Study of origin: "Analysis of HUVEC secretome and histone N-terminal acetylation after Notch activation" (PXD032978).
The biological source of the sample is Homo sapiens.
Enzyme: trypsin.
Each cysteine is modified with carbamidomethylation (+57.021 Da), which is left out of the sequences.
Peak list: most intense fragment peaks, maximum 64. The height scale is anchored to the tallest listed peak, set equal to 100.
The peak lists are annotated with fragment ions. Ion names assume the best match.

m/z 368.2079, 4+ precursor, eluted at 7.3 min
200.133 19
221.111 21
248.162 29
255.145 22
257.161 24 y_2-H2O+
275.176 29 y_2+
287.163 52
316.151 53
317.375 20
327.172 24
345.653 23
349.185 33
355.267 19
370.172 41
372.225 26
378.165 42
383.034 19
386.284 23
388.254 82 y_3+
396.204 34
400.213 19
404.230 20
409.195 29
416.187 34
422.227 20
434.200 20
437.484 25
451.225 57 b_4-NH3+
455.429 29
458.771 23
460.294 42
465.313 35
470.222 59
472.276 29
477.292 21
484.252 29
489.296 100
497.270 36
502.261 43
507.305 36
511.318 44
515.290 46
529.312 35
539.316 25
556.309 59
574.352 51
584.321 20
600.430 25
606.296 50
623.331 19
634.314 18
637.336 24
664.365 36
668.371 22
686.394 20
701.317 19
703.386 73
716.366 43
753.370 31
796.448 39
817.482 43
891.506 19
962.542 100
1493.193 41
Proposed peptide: (pyro)-QKIDPEVAAFLQK (0.45) or something else (0.55)